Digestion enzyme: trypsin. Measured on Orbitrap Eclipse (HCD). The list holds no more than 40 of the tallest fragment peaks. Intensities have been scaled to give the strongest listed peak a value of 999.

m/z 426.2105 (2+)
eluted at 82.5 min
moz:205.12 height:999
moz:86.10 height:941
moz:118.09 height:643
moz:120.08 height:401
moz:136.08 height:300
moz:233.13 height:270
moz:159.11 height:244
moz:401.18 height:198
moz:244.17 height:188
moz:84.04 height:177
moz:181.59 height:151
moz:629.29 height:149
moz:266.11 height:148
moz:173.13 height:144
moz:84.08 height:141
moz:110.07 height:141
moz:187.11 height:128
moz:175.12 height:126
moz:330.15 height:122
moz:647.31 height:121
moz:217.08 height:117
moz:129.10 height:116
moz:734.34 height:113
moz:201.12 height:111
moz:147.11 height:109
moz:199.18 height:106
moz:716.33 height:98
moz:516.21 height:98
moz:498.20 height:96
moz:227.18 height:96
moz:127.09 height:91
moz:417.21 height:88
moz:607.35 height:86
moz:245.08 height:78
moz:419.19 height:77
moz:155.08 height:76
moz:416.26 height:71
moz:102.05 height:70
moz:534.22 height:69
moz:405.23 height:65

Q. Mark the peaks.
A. y1+ +V = 118.09, y2+ +S = 205.12, y4+ +SI = 405.23, b5+ = 534.22, b6+ +I = 647.31, b7+ +S = 734.34, y2-H2O+ = 187.11, b3-H2O+ = 266.11, b5-H2O+ = 516.21, b6-H2O+ = 629.29, b7-H2O+ = 716.33, a1+ = 102.05, precursor-H2O++ = 417.21, internal-GP-CO = 127.09, internal-GP = 155.08, internal-SI-CO = 173.13, internal-SI = 201.12, imm. E-H2O = 84.04, imm. L/I = 86.10, imm. Y = 136.08

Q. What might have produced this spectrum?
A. EGPYSISV (prob. 0.98)